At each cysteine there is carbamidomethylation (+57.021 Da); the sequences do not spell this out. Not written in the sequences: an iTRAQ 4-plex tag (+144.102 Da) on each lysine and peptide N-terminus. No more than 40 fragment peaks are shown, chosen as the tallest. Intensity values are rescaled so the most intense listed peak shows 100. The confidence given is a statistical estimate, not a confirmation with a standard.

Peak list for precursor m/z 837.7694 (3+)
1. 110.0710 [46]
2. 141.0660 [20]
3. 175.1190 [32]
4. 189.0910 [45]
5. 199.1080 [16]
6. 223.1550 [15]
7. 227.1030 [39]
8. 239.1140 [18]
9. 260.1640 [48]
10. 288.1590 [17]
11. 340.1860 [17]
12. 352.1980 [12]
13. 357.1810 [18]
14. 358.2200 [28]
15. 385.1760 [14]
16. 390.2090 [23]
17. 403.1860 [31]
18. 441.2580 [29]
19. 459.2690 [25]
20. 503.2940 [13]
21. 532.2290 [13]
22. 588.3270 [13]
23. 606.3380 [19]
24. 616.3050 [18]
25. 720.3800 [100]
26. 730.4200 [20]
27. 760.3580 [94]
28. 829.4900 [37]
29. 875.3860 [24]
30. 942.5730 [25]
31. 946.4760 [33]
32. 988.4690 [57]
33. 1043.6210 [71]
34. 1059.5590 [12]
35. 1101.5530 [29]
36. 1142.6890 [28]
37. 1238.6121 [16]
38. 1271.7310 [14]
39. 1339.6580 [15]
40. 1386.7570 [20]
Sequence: AAATFNPELITHILDGSPENTR
Confidence: 0.99
Could also be: -
Mods: only the fixed ones; Monoisotopic mass: 2510.2887 Da; Precursor mass error: -0.9 ppm; Share of listed intensity explained: 61%; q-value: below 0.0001; Observed mass: 2510.286 Da
Marked peaks: 175.1190 y1 | 390.2090 y3 | 616.3050 y5 | 760.3580 y7 | 875.3860 y8 | 988.4690 y9 | 1101.5530 y10 | 1238.6121 y11 | 1339.6580 y12 | 358.2200 b3 | 459.2690 b4 | 606.3380 b5 | 720.3800 b6 | 946.4760 b8 | 1059.5590 b9 | 441.2580 b4-H2O | 588.3270 b5-H2O | 199.1080 int(PE-CO) | 227.1030 int(PE) | 239.1140 int(TH) | 340.1860 int(PEL) | 352.1980 int(ITH) | 110.0710 immonium H

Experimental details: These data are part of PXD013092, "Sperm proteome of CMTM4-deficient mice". Sampled organism(s): Mus musculus. Cleaved with trypsin. Instrument: Q Exactive.